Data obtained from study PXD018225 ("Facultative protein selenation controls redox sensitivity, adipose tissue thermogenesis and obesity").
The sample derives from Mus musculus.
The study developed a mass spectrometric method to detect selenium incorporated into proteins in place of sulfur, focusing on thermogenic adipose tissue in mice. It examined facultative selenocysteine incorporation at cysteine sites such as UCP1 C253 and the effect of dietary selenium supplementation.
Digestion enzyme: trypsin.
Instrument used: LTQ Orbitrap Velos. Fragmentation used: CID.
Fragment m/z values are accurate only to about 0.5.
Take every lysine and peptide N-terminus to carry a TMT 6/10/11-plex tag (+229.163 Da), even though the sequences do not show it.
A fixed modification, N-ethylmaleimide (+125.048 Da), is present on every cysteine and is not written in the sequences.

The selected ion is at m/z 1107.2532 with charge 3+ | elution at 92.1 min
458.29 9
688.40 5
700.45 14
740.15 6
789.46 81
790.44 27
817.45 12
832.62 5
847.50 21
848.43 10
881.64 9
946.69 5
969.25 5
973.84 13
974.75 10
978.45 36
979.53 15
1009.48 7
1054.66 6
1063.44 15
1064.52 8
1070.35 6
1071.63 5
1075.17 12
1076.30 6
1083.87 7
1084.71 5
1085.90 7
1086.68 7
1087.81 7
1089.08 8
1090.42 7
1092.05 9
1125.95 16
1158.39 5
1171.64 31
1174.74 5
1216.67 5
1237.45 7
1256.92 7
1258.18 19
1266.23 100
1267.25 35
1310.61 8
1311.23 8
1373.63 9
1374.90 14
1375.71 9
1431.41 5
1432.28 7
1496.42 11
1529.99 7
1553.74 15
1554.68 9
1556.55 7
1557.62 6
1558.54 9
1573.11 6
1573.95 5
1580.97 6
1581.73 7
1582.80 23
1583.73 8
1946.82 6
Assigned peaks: 789.46 = y7, 688.40 = y10++ +KND, 817.45 = y12++ +EE, 1946.82 = y15 +PSE, 973.84 = y15++, 1009.48 = y16++ +A, 1171.64 = y19++ +PVQ, 1237.45 = y20++ +M, 1310.61 = y21++ +F, 1496.42 = y24++ +EIE, 458.29 = b2 +VE, 700.45 = b4 +IE, 847.50 = b5 +F, 978.45 = b6 +M, 1174.74 = b8 +PV, 1373.63 = b10 +QA, 1266.23 = b18++, 1529.99 = b23++, 790.44 = y7 M+1, 848.43 = b5 M+1, 979.53 = b6 M+1
Plausible peptides:
1. VEIEFMPVQAPSEEEKNDPVLFASR, probability 0.99
Elemental formula: C143[13C]8H237N33[15N]2O46S | Monoisotopic mass: 3318.7212 Da | Precursor mass error: +5.0 ppm | Explained intensity: 53% | Protein match: Lysophosphatidylcholine acyltransferase 2 (Lpcat2, Q8BYI6) | Location: 281-305 | Organism: Mus musculus | Observed mass: 3318.738 Da | Stretches of unproven order: I3-E4, P7-V8, P11-E13, K16-D18, P19-A23, S24-R25